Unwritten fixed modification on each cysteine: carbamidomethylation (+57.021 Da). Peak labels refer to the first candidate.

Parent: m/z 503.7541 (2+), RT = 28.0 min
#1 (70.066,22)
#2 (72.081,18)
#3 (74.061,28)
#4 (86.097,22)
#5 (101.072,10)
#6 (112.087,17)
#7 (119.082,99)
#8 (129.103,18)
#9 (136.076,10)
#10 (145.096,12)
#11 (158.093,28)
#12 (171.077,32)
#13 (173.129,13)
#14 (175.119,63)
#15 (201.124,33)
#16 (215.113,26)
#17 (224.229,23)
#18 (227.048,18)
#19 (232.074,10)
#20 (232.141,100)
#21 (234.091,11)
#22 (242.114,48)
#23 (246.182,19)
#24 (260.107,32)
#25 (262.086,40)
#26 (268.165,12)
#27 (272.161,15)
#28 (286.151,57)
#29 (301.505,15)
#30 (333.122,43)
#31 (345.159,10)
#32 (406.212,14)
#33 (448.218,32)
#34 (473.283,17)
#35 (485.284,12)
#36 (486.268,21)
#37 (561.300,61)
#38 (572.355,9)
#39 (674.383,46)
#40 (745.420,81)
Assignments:
y1 +R	175.12
y2 +G	232.14
y4 +TD	448.22
y5 +I	561.30
y6 +L	674.38
y7 +A	745.42
b2 +TC	262.09
b3 +A	333.12
y1-NH3	158.09
y2-NH3	215.11
a1	74.06
a2	234.09
internal CA	232.07
internal CAL	345.16
imm L/I	86.10
imm R-NH3	112.09
Rank 1: TCALITDGR (prob. 99%)
Mods: only the fixed ones | Chemical formula: C40H71N13O15S | Matched intensity: 52% | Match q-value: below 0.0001

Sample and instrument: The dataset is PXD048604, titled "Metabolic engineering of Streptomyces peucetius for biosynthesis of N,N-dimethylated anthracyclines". Sample origin: Streptomyces peucetius subsp. caesius. Digestion of the proteins employed trypsin. Fragmentation by HCD; spectra measured on Q Exactive HF.